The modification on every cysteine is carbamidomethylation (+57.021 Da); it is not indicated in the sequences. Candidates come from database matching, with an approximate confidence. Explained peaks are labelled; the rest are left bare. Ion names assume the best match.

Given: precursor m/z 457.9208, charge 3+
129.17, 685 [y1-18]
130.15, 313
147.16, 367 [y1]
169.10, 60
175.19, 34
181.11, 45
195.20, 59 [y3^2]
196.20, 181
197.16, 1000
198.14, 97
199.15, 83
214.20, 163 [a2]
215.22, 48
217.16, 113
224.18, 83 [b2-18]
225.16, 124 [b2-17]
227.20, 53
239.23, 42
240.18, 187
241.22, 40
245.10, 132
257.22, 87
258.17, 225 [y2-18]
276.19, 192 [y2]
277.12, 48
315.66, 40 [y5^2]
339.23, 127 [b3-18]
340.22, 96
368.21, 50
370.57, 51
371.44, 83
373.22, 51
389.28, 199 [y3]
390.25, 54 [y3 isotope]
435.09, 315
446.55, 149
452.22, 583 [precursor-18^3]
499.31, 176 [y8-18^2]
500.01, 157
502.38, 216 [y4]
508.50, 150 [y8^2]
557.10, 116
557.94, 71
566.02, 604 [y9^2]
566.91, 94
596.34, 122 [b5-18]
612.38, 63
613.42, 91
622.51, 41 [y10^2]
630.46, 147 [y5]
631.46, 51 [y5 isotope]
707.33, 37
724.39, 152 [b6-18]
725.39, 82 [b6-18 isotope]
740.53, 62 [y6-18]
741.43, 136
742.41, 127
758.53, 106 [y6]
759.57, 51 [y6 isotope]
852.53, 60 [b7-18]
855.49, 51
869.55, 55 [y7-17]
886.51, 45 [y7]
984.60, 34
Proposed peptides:
1) QIDEQQKLLEK (confidence 99%)
Elemental formula: C59H102N16O21; Mass error: +0.0 ppm; Intensity explained: 54%; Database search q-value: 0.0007; Observed mass: 1370.741 Da; Residues whose order the peaks leave open: none

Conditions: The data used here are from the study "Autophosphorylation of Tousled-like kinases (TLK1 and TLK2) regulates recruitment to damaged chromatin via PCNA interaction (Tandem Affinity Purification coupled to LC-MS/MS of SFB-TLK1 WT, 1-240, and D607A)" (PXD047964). Sample organism: Homo sapiens. Conditions of this sample: strain: HEK293T; material: cells; treatment: tandem affinity purification with SFB-TLK1 bait; extract: streptavidin and S-protein affinity purified complexes. The protease here was trypsin. The measurements were made on Orbitrap Fusion Lumos. Fragment masses are of low resolution, good to about 0.5 m/z.